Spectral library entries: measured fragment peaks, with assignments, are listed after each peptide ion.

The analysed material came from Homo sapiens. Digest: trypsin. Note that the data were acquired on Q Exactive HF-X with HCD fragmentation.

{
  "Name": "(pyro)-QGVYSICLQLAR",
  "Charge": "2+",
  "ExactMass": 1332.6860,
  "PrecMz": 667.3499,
  "mz_array": [101.072,102.055,103.040,103.076,110.072,120.081,121.065,129.103,131.070,133.086,136.076,147.102,147.113,159.092,165.091,173.128,175.119,177.113,183.149,185.165,187.144,220.901,223.108,233.092,240.133,246.156,251.103,258.107,359.029,359.239,403.196,431.192,487.294,500.213,600.378,703.392,782.363,816.475,903.509,904.500],
  "intensity_array": [7,9,6,50,10,25,8,19,7,62,100,23,5,5,6,6,21,17,6,5,10,7,5,13,6,8,6,6,14,6,6,7,8,8,6,36,7,22,23,7],
  "label": ["Imm-Q","","","","","","","","","","Imm-Y","","","","","","y1","","","","","","","","a3","y2","b3-NH3","","","y3","a4","b4","y4","b5-H2O","y5","y6","","y7","y8",""]
}
Match confidence: near certain

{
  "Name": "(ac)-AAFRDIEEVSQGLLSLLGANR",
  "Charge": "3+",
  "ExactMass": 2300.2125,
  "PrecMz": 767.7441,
  "mz_array": [173.128,175.097,175.119,177.112,186.087,201.123,216.097,229.117,233.189,273.118,289.161,359.241,360.197,417.219,485.283,487.733,530.303,537.266,571.780,580.780,643.390,664.813,673.321,716.369,730.419,776.397,843.501,845.401,847.436,956.593,974.454,1013.607,1073.523,1142.520,1160.564,1161.545,1228.681,1288.614,1345.634,1458.711],
  "intensity_array": [11,14,27,56,10,16,21,10,8,24,12,10,16,100,12,10,65,10,11,10,33,8,88,15,98,10,71,29,11,11,71,41,58,10,16,10,9,10,36,13],
  "label": ["LS-CO internal","","y1","","QG internal","LS internal","SQ internal","DI internal","","SQG internal","y2","","y3","y4","","b8^2","y5","b9^2","b10-H2O^2","b10^2","y6","b12-NH3^2","b12^2","b6","y7","","y8","","","y9","b8","y10","b9","","b10","","","b11","b12","b13"]
}
Match confidence: near certain

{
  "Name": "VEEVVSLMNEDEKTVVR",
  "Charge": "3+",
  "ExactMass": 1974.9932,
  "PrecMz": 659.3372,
  "mz_array": [136.075,143.117,147.112,155.081,159.091,173.128,175.119,183.113,200.102,201.123,229.118,254.112,259.093,271.138,282.181,325.148,340.150,358.160,457.226,485.286,545.279,610.798,649.866,650.365,667.342,710.858,734.417,760.392,776.405,809.916,846.470,847.454,874.442,904.523,975.536,976.557,1089.549,1220.587,1420.698,1805.336],
  "intensity_array": [24,9,14,10,13,22,25,11,14,100,85,9,13,10,11,16,9,47,11,13,12,19,12,19,16,46,10,38,10,10,11,12,17,13,13,11,27,25,10,10],
  "label": ["","","","","","","y1","","","a2","b2","","EE internal","","","","b3-H2O","b3","b4","","y9^2","y10^2","","","y11^2","y12^2","","y13^2","","y14^2","y7","","y15^2","","","","y9","y10","y12",""]
}
Match confidence: near certain